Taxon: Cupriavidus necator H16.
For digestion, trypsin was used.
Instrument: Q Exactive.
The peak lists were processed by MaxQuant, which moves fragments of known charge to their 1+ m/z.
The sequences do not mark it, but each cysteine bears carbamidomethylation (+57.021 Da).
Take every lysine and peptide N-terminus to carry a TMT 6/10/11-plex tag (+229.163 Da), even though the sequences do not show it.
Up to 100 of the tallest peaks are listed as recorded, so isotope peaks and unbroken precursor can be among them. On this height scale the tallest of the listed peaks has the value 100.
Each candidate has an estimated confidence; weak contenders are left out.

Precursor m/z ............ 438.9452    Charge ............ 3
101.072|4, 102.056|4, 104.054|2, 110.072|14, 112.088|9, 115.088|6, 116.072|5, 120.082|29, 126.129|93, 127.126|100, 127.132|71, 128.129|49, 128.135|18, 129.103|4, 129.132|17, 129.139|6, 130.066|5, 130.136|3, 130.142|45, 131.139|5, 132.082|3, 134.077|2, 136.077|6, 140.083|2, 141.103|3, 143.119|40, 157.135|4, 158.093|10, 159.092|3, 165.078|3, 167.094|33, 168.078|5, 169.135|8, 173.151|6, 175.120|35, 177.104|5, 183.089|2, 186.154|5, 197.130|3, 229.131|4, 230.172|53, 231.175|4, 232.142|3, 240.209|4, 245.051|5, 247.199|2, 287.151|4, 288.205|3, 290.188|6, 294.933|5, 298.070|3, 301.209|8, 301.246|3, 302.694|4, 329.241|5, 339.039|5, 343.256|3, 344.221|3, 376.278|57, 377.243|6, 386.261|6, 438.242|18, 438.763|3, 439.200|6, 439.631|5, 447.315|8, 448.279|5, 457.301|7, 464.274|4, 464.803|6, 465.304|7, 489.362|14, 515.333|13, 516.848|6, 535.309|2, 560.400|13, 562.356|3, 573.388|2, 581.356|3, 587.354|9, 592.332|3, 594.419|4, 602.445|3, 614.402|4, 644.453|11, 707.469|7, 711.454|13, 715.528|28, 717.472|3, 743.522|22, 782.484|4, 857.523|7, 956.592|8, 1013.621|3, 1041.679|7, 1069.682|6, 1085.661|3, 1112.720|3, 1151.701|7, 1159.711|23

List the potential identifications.
- AFRPVGVLAR | firm

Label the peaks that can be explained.
112.09 R-NH3 immonium, 120.08 F immonium, 126.13 tag reporter, 127.13 tag reporter, 127.13 tag reporter, 128.13 tag reporter, 128.14 tag reporter, 129.13 tag reporter, 129.14 tag reporter, 130.14 tag reporter, 130.14 tag reporter, 131.14 tag reporter, 158.09 y1-NH3, 175.12 y1, 229.13 y2-NH3, 230.17 whole tag, 231.18 whole tag 13C, 301.21 b1, 302.69 b3++, 448.28 b2, 515.33 y5, 587.35 b3-NH3, 614.40 y6, 711.45 y7, 857.52 b6, 956.59 b7, 1041.68 a8, 1069.68 b8